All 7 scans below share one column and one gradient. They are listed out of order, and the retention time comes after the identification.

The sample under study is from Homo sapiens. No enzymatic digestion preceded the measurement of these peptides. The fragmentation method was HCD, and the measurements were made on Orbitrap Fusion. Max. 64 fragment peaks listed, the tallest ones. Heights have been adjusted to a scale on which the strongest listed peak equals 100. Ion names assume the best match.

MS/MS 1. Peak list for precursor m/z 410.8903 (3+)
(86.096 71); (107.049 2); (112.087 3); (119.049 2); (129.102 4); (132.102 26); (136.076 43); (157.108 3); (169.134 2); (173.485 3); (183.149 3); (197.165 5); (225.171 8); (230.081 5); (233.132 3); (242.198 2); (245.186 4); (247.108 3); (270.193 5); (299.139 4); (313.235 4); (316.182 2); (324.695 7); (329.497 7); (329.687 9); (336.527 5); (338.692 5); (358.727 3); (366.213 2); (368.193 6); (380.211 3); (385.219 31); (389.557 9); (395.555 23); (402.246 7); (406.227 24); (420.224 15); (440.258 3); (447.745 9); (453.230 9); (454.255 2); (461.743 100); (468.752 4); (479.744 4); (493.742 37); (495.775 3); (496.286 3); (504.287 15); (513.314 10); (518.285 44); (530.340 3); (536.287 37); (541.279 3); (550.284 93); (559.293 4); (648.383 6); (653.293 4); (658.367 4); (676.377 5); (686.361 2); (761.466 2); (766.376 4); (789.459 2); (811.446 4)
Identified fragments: y1 (132.102) | y2 (245.186) | b2 (270.193) | b3 (385.219) | b4 (513.314) | b5 (676.377) | b5^2 (338.692) | b6^2 (420.224) | b7^2 (493.742) | b8^2 (550.284) | b3-NH3 (368.193) | b4-NH3 (496.286) | b5-H2O (658.367) | b5-H2O^2 (329.687) | b8-H2O^2 (541.279) | a2 (242.198) | a5 (648.383) | parent-CH4SO^3 (389.557) | immonium L/I (86.096) | immonium R-NH3 (112.087) | immonium Y (136.076)
Candidates, best first:
#1 RLDKYYM(ox)LI, 99%
Retention time: 64.5 min

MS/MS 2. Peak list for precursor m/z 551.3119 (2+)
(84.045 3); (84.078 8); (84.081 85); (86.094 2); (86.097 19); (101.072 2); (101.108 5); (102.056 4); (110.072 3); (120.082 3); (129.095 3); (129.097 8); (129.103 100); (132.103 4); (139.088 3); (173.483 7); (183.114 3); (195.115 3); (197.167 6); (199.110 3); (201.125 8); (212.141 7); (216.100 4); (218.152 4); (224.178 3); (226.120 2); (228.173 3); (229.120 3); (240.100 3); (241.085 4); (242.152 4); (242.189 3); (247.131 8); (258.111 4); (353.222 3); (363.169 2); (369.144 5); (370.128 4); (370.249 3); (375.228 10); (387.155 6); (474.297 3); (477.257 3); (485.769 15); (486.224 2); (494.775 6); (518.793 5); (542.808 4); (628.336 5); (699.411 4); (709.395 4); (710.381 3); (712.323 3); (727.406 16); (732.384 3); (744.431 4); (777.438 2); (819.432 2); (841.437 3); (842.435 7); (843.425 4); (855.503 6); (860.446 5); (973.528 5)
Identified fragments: y1 (132.103) | y2 (247.131) | y3 (375.228) | y4 (474.297) | y6 (732.384) | y7 (860.446) | y8 (973.528) | b2 (242.189) | b3 (370.249) | b5 (628.336) | b6 (727.406) | b7 (855.503) | b8^2 (485.769) | y2-H2O (229.120) | y7-H2O (842.435) | y7-NH3 (843.425) | b2-H2O (224.178) | b3-NH3 (353.222) | b6-H2O (709.395) | b6-NH3 (710.381) | b8-NH3^2 (477.257) | a1 (101.108) | a6 (699.411) | parent-NH3^2 (542.808) | int. QEE-H2O (369.144) | int. QEE (387.155) | int. QEEV (486.224) | immonium E-H2O (84.045) | immonium K-NH3 (84.081) | immonium L/I (86.097) | immonium Q (101.072) | immonium E (102.056)
Candidates, best first:
#1 KLQEEVKDL, 99%
Retention time: 36.9 min

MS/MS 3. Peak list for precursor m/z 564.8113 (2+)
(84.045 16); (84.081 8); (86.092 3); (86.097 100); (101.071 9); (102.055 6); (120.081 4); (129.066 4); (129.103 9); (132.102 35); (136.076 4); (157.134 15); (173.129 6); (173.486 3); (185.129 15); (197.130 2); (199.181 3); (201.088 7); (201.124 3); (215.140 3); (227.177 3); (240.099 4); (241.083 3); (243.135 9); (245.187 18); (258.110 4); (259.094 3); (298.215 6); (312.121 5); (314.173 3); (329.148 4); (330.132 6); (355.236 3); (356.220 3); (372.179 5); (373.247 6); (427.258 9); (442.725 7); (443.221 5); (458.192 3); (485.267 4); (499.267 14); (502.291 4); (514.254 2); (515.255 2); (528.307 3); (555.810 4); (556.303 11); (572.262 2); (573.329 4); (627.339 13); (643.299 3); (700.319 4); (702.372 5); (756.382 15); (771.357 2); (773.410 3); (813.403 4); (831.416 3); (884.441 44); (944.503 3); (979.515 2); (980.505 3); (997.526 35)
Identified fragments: y1 (132.102) | y2 (245.187) | y3 (373.247) | y4 (502.291) | y5 (573.329) | y6 (702.372) | y7 (831.416) | y8 (944.503) | b2 (185.129) | b3 (298.215) | b4 (427.258) | b5 (556.303) | b6 (627.339) | b7 (756.382) | b8 (884.441) | b9 (997.526) | y2-H2O (227.177) | y3-H2O (355.236) | y3-NH3 (356.220) | y4-NH3 (485.267) | y7-H2O (813.403) | b9-H2O (979.515) | b9-NH3 (980.505) | a2 (157.134) | a5 (528.307) | parent-H2O^2 (555.810) | int. EA (201.088) | int. LE-CO (215.140) | int. EQ-H2O (240.099) | int. EE-H2O (241.083) | int. LE (243.135) | int. EQ (258.110) | int. EE (259.094) | int. EEA-H2O (312.121) | int. AEQ (329.148) | int. EEA (330.132) | int. LEE (372.179) | int. EAEQ (458.192) | immonium E-H2O (84.045) | immonium L/I (86.097) | immonium Q (101.071) | immonium E (102.055)
Candidates, best first:
#1 ALLEEAEQLL, 99%
Retention time: 106.3 min

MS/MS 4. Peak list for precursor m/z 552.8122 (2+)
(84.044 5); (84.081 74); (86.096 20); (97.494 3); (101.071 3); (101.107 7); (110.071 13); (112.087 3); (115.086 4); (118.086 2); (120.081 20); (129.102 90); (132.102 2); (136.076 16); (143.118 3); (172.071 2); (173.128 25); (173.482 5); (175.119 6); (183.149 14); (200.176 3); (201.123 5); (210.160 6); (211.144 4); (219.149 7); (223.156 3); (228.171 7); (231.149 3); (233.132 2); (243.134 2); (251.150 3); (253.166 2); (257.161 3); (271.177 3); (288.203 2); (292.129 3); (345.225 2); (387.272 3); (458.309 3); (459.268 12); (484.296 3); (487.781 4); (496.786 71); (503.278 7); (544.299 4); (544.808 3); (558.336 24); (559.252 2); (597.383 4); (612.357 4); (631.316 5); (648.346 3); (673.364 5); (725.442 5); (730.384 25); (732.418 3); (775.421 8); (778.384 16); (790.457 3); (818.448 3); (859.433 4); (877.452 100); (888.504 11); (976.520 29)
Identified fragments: y1 (118.086) | y3 (387.272) | y5 (558.336) | y6 (673.364) | y7 (730.384) | y8 (877.452) | y9 (976.520) | b2 (228.171) | y2-NH3 (257.161) | b2-H2O (210.160) | b2-NH3 (211.144) | a1 (101.107) | a2 (200.176) | parent-NH3^2 (544.299) | immonium K-NH3 (84.081) | immonium L/I (86.096) | immonium R-NH3 (112.087) | immonium F (120.081)
Candidates, best first:
#1 KVFGDGNLRV, 99%
Retention time: 46.3 min

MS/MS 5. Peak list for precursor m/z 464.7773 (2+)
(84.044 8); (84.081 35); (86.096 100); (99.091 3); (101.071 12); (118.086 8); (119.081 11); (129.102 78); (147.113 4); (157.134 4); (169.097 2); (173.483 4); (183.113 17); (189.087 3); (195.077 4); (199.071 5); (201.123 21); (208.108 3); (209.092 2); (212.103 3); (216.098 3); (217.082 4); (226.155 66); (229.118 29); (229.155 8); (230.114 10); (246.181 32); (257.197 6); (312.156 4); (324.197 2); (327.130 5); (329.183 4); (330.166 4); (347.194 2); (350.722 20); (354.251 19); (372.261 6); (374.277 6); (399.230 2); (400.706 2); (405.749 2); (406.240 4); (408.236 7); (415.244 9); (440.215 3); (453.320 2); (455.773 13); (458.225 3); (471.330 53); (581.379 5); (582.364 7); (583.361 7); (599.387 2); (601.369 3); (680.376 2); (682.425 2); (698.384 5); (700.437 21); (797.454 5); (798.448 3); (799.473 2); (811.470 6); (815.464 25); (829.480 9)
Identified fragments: y1 (118.086) | y2 (246.181) | y3 (374.277) | y4 (471.330) | y5 (599.387) | y6 (700.437) | y6^2 (350.722) | y7 (815.464) | y7^2 (408.236) | b2 (229.118) | b3 (330.166) | b4 (458.225) | b7 (811.470) | b7^2 (406.240) | y2-NH3 (229.155) | y4-H2O (453.320) | y5-NH3 (582.364) | y6-H2O (682.425) | y7-H2O (797.454) | y7-H2O^2 (399.230) | b3-H2O (312.156) | b4-H2O (440.215) | a2 (201.123) | parent-H2O^2 (455.773) | int. DT-CO (189.087) | int. DT-H2O (199.071) | int. TQ-H2O (212.103) | int. DT (217.082) | int. PK (226.155) | int. TQ (230.114) | int. KK (257.197) | int. PKK (354.251) | immonium Q-NH3 (84.044) | immonium K-NH3 (84.081) | immonium L/I (86.096) | immonium Q (101.071)
Candidates, best first:
#1 LDTQPKKV, 99%
Retention time: 22.3 min

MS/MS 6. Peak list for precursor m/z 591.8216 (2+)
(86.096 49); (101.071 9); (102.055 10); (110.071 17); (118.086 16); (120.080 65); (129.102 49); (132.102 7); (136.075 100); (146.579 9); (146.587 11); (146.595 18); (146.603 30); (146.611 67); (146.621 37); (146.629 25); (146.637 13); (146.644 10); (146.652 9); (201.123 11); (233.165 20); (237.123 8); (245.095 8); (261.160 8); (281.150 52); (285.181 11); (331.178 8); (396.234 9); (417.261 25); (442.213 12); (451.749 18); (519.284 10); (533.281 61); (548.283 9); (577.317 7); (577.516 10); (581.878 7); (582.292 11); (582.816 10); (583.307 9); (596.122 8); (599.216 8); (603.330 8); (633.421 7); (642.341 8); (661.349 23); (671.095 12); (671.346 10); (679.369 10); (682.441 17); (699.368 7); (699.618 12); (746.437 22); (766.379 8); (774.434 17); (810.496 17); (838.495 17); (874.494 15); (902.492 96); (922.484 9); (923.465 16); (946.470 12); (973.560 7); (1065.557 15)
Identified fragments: y1 (118.086) | y2 (281.150) | y6 (766.379) | y7 (922.484) | b2 (261.160) | b3 (417.261) | b5 (661.349) | b5^2 (331.178) | b6 (774.434) | b7 (902.492) | b7^2 (451.749) | b8 (1065.557) | b8^2 (533.281) | b7-CH4SO (838.495) | a2 (233.165) | a6 (746.437) | a7 (874.494) | parent-H2O^2 (582.816) | parent-NH3^2 (583.307) | int. PM(ox) (245.095) | immonium L/I (86.096) | immonium Q (101.071) | immonium F (120.080) | immonium Y (136.075)
Candidates, best first:
#1 FLRPM(ox)LQYV, 99%
Retention time: 69.3 min

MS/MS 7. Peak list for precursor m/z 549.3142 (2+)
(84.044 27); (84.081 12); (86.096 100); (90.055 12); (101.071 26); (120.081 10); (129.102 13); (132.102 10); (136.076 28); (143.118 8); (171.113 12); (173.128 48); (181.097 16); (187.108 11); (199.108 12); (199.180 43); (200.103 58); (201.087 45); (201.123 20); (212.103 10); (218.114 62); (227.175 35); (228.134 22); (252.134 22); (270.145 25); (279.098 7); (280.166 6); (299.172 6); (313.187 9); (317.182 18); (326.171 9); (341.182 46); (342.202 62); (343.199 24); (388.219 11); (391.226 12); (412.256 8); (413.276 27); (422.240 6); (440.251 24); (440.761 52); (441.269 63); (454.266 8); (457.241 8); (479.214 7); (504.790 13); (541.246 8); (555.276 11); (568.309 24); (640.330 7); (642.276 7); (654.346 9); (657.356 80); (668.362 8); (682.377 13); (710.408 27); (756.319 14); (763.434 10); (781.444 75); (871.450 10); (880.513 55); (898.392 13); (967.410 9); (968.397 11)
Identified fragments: y1 (90.055) | y2 (218.114) | y3 (317.182) | y4 (388.219) | y7 (657.356) | y9 (871.450) | b2 (227.175) | b3 (342.202) | b4 (441.269) | b7 (710.408) | b8 (781.444) | b9 (880.513) | y2-H2O (200.103) | y2-NH3 (201.087) | y3-H2O (299.172) | y7-NH3 (640.330) | b8-H2O (763.434) | a2 (199.180) | a4 (413.276) | int. AV-CO (143.118) | int. AV (171.113) | int. PT-H2O (181.097) | int. PT (199.108) | int. VQ (228.134) | int. PTA-H2O (252.134) | int. PTA (270.145) | int. PTAA (341.182) | int. PTAAV (440.251) | int. PTAAVQ (568.309) | immonium Q-NH3 (84.044) | immonium L/I (86.096) | immonium Q (101.071)
Candidates, best first:
#1 LLDVPTAAVQA, 99%
Likely also present: SLYDYNPNL [z=2] - y1 (132.102) | b2 (201.123) | y3 (343.199) | y4 (457.241) | b4 (479.214) | b5 (642.276) | b6 (756.319) | y7 (898.392) | b8 (967.410)
Retention time: 75.8 min